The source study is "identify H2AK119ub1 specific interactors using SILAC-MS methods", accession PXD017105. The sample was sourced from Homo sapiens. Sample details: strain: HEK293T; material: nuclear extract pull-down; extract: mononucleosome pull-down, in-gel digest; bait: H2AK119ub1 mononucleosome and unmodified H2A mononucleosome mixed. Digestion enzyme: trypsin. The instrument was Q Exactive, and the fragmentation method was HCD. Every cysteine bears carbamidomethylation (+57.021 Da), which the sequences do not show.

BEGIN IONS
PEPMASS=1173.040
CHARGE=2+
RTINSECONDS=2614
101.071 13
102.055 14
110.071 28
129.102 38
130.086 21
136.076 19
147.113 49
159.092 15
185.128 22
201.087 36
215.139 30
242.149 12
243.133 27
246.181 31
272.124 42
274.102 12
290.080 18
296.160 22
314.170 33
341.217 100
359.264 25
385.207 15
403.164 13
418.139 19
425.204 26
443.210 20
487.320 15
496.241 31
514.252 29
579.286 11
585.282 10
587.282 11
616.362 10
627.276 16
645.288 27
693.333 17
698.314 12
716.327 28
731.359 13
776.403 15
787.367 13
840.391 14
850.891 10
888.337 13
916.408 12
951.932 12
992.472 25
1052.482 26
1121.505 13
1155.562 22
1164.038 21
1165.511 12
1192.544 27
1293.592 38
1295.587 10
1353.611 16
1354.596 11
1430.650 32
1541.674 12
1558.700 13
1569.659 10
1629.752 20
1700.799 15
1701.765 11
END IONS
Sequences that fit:
1. ELAEAMAAQHTAESECEQLVK (99%)
Matched intensity: 85%; Bond coverage: 18 of 20; Protein match: Nuclear mitotic apparatus protein 1 (NUMA1, Q14980); Protein positions: 788-808; Neutral mass: 2344.065 Da; Order not fixed by the main ion series: E1-L2, S14-E15
Peak identities: 101.071: imm Q, 102.055: a1+, 110.071: imm H, 129.102: y1-H2O+, 130.086: y1-NH3+, 147.113: y1+, 185.128: internal LA, 201.087: internal AE, 215.139: a2+, 242.149: internal QL, 243.133: b2+, 246.181: y2+, 272.124: internal AEA, 290.080: internal EC, 296.160: b3-H2O+, 314.170: b3+, 341.217: internal QLV, 359.264: y3+, 385.207: internal LAEA, 403.164: internal AEAM, 418.139: internal CEQ, 425.204: b4-H2O+, 443.210: b4+, 487.320: y4+, 496.241: b5-H2O+, 514.252: b5+, 616.362: y5+, 627.276: b6-H2O+, 645.288: b6+, 698.314: b7-H2O+, 716.327: b7+, 776.403: y6+, 787.367: b8+, 850.891: y15++, 916.408: y16++, 951.932: y17++, 992.472: y8+, 1052.482: b10+, 1121.505: y9+, 1164.038: p-H2O++, 1192.544: y10+, 1293.592: y11+, 1353.611: b13+, 1430.650: y12+, 1541.674: y13-NH3+, 1558.700: y13+, 1569.659: b15+, 1629.752: y14+, 1700.799: y15+